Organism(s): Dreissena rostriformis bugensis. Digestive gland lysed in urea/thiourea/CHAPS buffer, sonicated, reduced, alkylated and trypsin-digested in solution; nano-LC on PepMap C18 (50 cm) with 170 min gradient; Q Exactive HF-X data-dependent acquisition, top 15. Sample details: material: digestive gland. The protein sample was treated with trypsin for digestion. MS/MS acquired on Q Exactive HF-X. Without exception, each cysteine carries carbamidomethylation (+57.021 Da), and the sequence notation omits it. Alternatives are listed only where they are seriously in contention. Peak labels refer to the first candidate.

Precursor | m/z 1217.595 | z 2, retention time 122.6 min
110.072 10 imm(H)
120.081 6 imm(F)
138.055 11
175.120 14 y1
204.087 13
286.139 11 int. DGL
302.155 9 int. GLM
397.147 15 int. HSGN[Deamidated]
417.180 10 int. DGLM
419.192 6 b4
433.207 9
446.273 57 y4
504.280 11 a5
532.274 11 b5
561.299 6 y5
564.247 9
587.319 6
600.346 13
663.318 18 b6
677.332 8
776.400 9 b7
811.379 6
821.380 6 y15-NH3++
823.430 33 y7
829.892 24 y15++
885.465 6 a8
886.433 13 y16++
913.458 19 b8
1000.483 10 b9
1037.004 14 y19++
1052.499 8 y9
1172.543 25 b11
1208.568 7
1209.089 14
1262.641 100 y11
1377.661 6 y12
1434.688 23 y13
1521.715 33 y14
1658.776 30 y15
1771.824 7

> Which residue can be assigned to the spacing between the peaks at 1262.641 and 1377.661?
The step is 115.020; asparagine (N) with deamidation has residue mass 115.027 and matches it.

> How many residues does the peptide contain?
22 residues in total.

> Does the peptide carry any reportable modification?
Yes, report deamidation on N11.

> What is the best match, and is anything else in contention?
FVDGLMIHSGN[Deamidated]PINDYVDTAVR 99%

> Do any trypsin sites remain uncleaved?
None were missed.